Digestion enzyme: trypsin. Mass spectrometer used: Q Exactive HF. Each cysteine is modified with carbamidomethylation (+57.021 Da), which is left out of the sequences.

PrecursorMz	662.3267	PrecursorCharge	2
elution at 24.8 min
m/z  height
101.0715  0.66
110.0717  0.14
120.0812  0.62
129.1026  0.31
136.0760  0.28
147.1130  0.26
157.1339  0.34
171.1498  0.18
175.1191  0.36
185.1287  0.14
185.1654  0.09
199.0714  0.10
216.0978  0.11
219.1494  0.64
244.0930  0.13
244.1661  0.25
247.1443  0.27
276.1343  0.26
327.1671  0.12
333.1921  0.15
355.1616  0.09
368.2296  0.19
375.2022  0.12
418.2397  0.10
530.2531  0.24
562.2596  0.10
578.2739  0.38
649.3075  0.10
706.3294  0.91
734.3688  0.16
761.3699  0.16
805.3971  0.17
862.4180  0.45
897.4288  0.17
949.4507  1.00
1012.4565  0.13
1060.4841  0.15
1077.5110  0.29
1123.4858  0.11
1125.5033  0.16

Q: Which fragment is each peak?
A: 949.4507 -> y10, 706.3294 -> y7, 101.0715 -> immonium Q, 219.1494 -> a2, 120.0812 -> immonium F, 862.4180 -> y9, 578.2739 -> y5, 175.1191 -> y1, 1077.5110 -> y11, 247.1443 -> b2, 276.1343 -> internal FQ, 530.2531 -> y11-H2O²⁺, 805.3971 -> y8, 1060.4841 -> y11-NH3, 375.2022 -> b3, 216.0978 -> internal QS, 418.2397 -> y4, 649.3075 -> y6

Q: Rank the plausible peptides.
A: VFQSGVGACGSVR
Reliability: almost certain

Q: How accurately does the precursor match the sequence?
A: The calculated m/z comes out at 662.3273, for an error of -1.0 ppm.